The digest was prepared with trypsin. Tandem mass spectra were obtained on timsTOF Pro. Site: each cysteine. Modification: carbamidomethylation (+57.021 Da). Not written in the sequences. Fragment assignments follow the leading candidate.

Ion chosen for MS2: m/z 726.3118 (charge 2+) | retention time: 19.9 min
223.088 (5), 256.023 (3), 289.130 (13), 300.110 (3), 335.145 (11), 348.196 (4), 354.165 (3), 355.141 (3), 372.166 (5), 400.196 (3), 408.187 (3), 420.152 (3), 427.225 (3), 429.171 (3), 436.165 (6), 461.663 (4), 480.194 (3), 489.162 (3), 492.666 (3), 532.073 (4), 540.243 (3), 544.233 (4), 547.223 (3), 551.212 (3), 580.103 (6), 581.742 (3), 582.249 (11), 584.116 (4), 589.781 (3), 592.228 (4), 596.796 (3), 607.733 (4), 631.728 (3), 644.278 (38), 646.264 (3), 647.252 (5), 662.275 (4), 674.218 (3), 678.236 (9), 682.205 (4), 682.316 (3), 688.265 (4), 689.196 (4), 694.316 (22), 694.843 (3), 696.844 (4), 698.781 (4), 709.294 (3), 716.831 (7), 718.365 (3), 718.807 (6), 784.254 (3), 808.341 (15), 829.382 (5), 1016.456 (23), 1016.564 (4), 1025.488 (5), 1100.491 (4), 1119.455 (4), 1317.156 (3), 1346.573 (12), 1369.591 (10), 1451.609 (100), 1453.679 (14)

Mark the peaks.
y2 +CR (335.145), y4 +PD (547.223), y5 +P (644.278), y8 +PFQ (1016.456), y9++ +M(ox) (582.249), b2 +CK (289.130), b3 +M(ox) (436.165), b6 +PFQ (808.341), b3-CH4SO (372.166), b5-H2O (662.275), precursor (1451.609), int. PFQPPD (682.316)

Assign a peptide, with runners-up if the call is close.
CKM(ox)PFQPPDCR (0.99)

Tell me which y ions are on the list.
y2, y4, y5, y8 and y9.

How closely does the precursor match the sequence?
Expected m/z 726.3151; deviation -4.5 ppm.